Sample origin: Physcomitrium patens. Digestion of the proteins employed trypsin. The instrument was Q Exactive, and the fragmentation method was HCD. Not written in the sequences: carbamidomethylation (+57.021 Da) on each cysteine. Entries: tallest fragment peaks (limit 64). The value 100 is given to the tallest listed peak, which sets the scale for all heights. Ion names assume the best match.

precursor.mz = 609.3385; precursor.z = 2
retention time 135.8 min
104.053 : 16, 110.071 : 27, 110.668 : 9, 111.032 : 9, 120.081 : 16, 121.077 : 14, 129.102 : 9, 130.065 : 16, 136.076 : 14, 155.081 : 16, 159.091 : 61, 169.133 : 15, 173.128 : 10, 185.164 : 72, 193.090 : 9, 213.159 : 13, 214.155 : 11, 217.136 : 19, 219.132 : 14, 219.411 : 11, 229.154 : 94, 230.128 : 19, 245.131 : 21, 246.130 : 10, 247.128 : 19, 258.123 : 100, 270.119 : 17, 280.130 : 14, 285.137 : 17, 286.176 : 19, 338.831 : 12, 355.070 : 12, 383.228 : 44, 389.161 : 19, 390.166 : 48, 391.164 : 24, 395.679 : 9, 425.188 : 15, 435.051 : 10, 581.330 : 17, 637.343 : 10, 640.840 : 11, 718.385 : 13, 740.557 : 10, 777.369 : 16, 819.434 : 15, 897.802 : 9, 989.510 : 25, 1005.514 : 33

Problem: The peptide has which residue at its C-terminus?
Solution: The residue is leucine or isoleucine (L/I).

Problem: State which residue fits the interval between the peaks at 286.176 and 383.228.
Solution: The residue mass of proline (P) is 97.053, which matches the gap of 97.052.

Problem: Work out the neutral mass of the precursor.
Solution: 1216.662 Da; that is (m/z − 1.00728) times 2.

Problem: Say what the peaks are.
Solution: 229.15 y2 +PL | 286.18 y3 +G | 383.23 y4 +P | 581.33 y6 +PT | 718.39 y7 +H | 819.43 y8 +T | 1005.51 y9 +W | 213.16 b2 +VL | 637.34 b5 +WTH | 989.51 b9 | 185.16 a2 | 155.08 internal-PG | 110.07 H immonium | 159.09 W immonium

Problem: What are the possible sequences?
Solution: VLWTHPTPGPL (confidence 0.99)

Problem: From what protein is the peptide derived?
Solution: Pyrrolo-quinoline quinone repeat domain-containing protein (LOC112294812, A0A2K1J2R4), residues 512 to 522.

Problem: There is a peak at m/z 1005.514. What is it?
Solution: The peak at m/z 1005.514 is assigned to y9, which represents the last 9 residues (WTHPTPGPL), charge 1+.

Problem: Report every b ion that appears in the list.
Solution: b2, b5 and b9.